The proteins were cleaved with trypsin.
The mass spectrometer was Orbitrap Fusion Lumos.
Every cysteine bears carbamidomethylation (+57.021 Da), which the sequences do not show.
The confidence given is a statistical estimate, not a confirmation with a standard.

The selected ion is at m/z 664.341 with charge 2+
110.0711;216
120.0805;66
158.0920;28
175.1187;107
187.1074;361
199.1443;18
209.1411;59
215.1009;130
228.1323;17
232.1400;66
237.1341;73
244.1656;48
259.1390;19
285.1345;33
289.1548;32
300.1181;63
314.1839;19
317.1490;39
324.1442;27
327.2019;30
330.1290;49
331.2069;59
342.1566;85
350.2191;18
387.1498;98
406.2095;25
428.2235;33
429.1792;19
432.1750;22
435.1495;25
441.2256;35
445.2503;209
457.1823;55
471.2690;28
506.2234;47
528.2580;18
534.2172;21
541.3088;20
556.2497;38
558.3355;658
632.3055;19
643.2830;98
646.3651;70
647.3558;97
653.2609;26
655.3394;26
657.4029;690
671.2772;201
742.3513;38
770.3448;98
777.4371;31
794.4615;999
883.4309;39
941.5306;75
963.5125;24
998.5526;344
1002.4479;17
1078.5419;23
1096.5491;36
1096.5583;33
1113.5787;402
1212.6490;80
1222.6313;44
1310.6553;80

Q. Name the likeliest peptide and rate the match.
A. DVDGFHVINVGR
Reliability: very strong, 99%

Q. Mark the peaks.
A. imm H (110.0711), imm F (120.0805), y1-NH3 (158.0920), y1 (175.1187), a2 (187.1074), int. HV-CO (209.1411), b2 (215.1009), int. IN (228.1323), y2 (232.1400), int. HV (237.1341), int. FH (285.1345), y3-NH3 (314.1839), int. VIN (327.2019), b3 (330.1290), y3 (331.2069), int. GFH (342.1566), int. HVI (350.2191), b4 (387.1498), y4-NH3 (428.2235), int. GFHV (441.2256), y4 (445.2503), int. DGFH (457.1823), y8^2 (471.2690), a5 (506.2234), b5 (534.2172), y5-NH3 (541.3088), y5 (558.3355), a6 (643.2830), b6-H2O (653.2609), precursor-H2O^2 (655.3394), y6 (657.4029), b6 (671.2772), a7 (742.3513), b7 (770.3448), y7-NH3 (777.4371), y7 (794.4615), b8 (883.4309), y8 (941.5306), y9 (998.5526), b10 (1096.5491), y10 (1113.5787), y11 (1212.6490)

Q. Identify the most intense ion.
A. Identity of m/z 794.4615: y7 - the last 7 residues (HVINVGR), charge 1+.

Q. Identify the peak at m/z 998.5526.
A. For m/z 998.5526, the assignment is y9: the last 9 residues (GFHVINVGR), charge 1+.

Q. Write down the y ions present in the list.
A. y1, y2, y3, y4, y5, y6, y7, y8, y9, y10 and y11.